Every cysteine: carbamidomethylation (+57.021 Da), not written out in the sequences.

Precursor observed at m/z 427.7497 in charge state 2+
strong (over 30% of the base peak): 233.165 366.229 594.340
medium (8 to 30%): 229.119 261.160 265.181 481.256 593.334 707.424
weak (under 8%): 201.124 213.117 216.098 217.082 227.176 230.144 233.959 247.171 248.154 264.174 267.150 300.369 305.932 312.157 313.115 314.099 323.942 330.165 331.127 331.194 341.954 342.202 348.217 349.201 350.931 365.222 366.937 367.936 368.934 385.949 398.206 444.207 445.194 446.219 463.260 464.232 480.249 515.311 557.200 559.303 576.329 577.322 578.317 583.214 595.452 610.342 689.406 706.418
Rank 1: FLLDTNK(+4)
ID confidence: 0.99
Modifications: a SILAC label on K7; Elemental formula: C39H59[2H]4N9O12; Theoretical neutral mass: 853.4847 Da; Mass error: +0.1 ppm; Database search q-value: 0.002; From protein: DNA replication licensing factor MCM6 (MCM6, Q14566); Protein's organism: Homo sapiens; Measured neutral mass: 853.485 Da; Residues whose order the peaks leave open: N6-K7
Peak identities:
265.181  y2
366.229  y3
481.256  y4
594.340  y5
707.424  y6
261.160  b2
247.171  y2-H2O
248.154  y2-NH3
348.217  y3-H2O
349.201  y3-NH3
464.232  y4-NH3
576.329  y5-H2O
233.165  a2
201.124  int(LD-CO)
216.098  int(TN)
217.082  int(DT)
227.176  int(LL)
229.119  int(LD)
312.157  int(LDT-H2O)
313.115  int(DTN-H2O)
330.165  int(LDT)
331.127  int(DTN)
342.202  int(LLD)
444.207  int(LDTN)

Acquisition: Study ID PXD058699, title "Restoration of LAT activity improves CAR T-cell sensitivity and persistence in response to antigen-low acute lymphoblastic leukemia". Organism(s): Homo sapiens. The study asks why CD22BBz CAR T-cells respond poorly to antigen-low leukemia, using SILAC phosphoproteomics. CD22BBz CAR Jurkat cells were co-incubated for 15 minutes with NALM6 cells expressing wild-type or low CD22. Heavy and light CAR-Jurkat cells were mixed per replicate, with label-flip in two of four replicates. Experimental condition: strain: Jurkat (CD22BBz CAR clone) co-incubated with NALM6; material: cells; time: 15 min co-incubation; extract: phosphopeptides (TiO2 and Fe-NTA enrichment); fraction: high pH fraction 6. The peptides result from digestion with trypsin. Instrument: Q Exactive HF-X, HCD.